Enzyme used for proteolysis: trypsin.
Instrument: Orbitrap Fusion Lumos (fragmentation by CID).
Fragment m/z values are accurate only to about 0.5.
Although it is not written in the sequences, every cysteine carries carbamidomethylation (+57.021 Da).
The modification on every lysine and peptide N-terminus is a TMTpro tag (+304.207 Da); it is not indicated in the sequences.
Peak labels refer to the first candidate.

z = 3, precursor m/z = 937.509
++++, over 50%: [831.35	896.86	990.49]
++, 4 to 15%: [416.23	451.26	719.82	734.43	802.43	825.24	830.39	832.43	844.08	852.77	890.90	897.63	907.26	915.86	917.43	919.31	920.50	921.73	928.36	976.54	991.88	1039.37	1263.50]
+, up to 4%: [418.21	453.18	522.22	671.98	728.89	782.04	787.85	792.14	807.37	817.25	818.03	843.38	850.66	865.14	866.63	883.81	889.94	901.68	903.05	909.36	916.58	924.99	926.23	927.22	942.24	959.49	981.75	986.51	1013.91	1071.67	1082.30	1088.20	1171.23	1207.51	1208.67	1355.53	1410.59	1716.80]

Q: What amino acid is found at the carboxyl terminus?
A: K, lysine.

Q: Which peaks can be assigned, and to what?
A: [(451.26, "y1"), (522.22, "y2"), (719.82, "b10-H2O++"), (728.89, "b10++"), (802.43, "b11++ or a4"), (830.39, "b4"), (831.35, "y5"), (832.43, "y5 M+1"), (844.08, "b12-H2O++"), (852.77, "b12++"), (917.43, "b13-H2O++"), (959.49, "y6"), (990.49, "b14++"), (1071.67, "b6"), (1207.51, "y8"), (1208.67, "y8 M+1")]

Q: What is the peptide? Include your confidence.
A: HQPYQLNASLFTFQPPDAK
Match probability: 99%

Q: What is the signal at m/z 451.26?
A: The ion at m/z 451.26 is y1, corresponding to the last residue (K), charge 1+.

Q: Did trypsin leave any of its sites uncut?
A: There are none.

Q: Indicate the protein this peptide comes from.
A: Synaptopodin-2 (SYNPO2, Q9UMS6), residues 967 to 985.

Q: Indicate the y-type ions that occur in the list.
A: y1, y2, y5, y6 and y8.